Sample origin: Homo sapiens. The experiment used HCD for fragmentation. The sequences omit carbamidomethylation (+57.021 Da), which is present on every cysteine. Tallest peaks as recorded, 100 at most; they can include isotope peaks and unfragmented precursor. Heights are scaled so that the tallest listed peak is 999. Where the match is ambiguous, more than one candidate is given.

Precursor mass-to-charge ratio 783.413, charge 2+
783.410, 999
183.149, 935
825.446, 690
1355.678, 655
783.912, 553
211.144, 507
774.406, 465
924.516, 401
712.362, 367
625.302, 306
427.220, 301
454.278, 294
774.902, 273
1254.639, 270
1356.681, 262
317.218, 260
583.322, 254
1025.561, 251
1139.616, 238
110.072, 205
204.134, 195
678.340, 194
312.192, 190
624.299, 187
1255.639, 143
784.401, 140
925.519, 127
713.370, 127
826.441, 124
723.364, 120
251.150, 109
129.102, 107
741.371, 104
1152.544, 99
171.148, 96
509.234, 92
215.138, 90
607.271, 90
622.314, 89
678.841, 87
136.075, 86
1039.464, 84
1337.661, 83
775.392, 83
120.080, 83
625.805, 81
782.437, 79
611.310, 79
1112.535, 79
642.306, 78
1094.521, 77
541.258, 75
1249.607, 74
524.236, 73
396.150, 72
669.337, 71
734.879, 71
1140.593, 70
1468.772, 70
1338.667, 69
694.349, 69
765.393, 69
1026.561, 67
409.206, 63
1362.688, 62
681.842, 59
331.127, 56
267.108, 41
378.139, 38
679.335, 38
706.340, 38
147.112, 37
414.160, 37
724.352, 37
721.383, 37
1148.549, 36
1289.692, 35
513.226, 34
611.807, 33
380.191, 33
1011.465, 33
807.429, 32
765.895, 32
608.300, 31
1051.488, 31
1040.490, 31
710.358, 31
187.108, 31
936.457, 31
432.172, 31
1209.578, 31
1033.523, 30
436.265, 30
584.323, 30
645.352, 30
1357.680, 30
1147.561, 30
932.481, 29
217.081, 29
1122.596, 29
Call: PLTDNTVIEEHLGK
Confidence: 99%
Also possible: n/a
PTMs: none; Calculated mass: 1564.8097 Da; Matched intensity: 87%; Taxon: Homo sapiens; Observed mass: 1564.811 Da
Peak identities:
147.112 → y1
204.134 → y2
317.218 → y3
454.278 → y4
583.322 → y5
712.362 → y6
825.446 → y7
924.516 → y8
1025.561 → y9
1139.616 → y10
1254.639 → y11
1355.678 → y12
678.340 → y12(2+)
1468.772 → y13
734.879 → y13(2+)
211.144 → b2
312.192 → b3
427.220 → b4
541.258 → b5
642.306 → b6
741.371 → b7
1112.535 → b10
1249.607 → b11
625.302 → b11(2+)
1362.688 → b12
681.842 → b12(2+)
710.358 → b13(2+)
129.102 → y1-H2O
187.108 → y2-NH3
436.265 → y4-H2O
694.349 → y6-H2O
807.429 → y7-H2O
1122.596 → y10-NH3
1337.661 → y12-H2O
669.337 → y12-H2O(2+)
409.206 → b4-H2O
524.236 → b5-NH3
624.299 → b6-H2O
723.364 → b7-H2O
724.352 → b7-NH3
1094.521 → b10-H2O
183.149 → a2
774.406 → parent-H2O(2+)
783.410 → parent(2+)
215.138 → LT internal
217.081 → TD internal
251.150 → HL internal
267.108 → EH internal
331.127 → TDN internal
378.139 → EEH-H2O internal
380.191 → EHL internal
396.150 → EEH internal
432.172 → TDNT internal
509.234 → IEEH internal
110.072 → immonium H
584.323 → y5 M+1
625.805 → b11(2+) M+1
678.841 → y12(2+) M+1
713.370 → y6 M+1
774.902 → parent-H2O(2+) M+1
783.912 → parent(2+) M+1
925.519 → y8 M+1
1026.561 → y9 M+1
1255.639 → y11 M+1
1338.667 → y12-H2O M+1
1356.681 → y12 M+1
1357.680 → y12 M+2